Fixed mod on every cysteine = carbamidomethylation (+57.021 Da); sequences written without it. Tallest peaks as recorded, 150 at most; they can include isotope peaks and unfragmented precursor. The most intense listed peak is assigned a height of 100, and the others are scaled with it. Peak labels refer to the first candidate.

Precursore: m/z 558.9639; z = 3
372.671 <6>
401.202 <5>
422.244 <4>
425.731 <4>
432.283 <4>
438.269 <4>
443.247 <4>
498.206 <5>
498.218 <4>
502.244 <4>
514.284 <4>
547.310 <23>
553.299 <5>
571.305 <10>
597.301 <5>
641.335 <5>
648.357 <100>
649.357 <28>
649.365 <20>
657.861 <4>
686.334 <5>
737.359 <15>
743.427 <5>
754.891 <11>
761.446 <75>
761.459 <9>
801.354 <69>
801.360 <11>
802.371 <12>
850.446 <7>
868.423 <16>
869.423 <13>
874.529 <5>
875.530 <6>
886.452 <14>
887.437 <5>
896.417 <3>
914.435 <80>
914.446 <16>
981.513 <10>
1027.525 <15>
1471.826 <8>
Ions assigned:
- 432.283: y4
- 547.310: y5
- 648.357: y6
- 761.446: y7
- 874.529: y8
- 657.861: y12(2+)
- 571.305: b5
- 686.334: b6
- 801.354: b7
- 914.435: b8
- 1027.525: b9
- 743.427: y7-H2O
- 553.299: b5-H2O
- 737.359: b7-CH4SO
- 850.446: b8-CH4SO
- 886.452: a8
- 401.202: internal TDLA
- 514.284: internal M[Oxidation]RPL
- 649.357: y6+i
- 649.365: y6+i
Hits:
* GM[Oxidation]RPLN[Deamidated]DIITDLATK (very likely)
Share of listed intensity explained: 75% | Cleavages seen: 8 of 14 | From protein: Internal (Core) protein (A0A6M4B765) | Residues whose order the peaks leave open: G1-R3, P4-L5, L12-K15

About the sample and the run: Enzyme used for proteolysis: trypsin. MS instrument: timsTOF HT.